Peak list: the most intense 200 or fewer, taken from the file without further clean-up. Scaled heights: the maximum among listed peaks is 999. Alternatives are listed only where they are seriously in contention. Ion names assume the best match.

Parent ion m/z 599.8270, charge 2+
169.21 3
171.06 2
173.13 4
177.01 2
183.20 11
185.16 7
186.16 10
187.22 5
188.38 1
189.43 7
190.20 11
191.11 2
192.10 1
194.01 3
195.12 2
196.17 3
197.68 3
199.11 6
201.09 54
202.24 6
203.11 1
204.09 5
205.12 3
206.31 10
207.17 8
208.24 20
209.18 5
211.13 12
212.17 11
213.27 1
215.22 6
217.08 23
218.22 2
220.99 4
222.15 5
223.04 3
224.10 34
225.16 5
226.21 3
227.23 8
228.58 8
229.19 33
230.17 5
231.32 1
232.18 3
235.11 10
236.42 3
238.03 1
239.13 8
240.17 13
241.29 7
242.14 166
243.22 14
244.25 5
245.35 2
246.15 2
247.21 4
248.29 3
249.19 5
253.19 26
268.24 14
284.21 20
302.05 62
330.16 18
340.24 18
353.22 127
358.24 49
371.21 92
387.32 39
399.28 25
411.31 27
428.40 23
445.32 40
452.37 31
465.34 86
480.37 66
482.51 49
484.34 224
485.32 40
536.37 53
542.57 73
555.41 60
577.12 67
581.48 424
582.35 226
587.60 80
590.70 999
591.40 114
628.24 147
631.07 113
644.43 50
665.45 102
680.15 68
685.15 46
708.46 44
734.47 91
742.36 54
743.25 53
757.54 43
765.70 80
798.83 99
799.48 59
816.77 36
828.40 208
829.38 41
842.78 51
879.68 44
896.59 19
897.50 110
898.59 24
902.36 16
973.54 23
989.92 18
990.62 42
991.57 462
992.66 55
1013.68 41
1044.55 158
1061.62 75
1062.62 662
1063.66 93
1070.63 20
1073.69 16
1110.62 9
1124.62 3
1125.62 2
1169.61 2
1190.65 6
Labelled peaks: b2 = 208.24, y2-H2O = 284.21, b3-H2O = 353.22, b3 = 371.21, y3 = 465.34, precursor-H2O^2 = 590.70, y5 = 665.45, b6 = 734.47, y6 = 828.40, y6 M+1 = 829.38, b7 = 897.50, b7 M+1 = 898.59, y7-H2O = 973.54, y7 = 991.57, y7 M+1 = 992.66, b8 = 1044.55, y8 = 1062.62, y8 M+1 = 1063.66
Peptide matches:
1) K[Label:13C(6)15N(2)]AYYTVYFK[Label:13C(6)15N(2)] | 0.99
Mods: a heavy SILAC label on K1 and a heavy SILAC label on K9; Molecular formula: C48[13C]12H83N7[15N]4O14; Error: -0.9 ppm; Matched intensity: 48%; Bond coverage: 7 of 8; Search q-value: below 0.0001; Source protein: 65 kDa membrane protein (NWMN_1872, A6QIG2); Position in protein: 325-333; Observed mass: 1197.639 Da

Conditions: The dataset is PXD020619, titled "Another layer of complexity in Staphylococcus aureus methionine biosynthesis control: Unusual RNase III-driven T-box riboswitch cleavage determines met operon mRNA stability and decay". Sample source (organism): Staphylococcus aureus subsp. aureus str. Newman. Sample conditions: strain: Newman; material: cells; medium: chemically defined medium without methionine; treatment: methionine addition after methionine deprivation; dose: 10 mM methionine. The peptides result from digestion with trypsin. The fragment scans are low resolution (about ±0.5 m/z).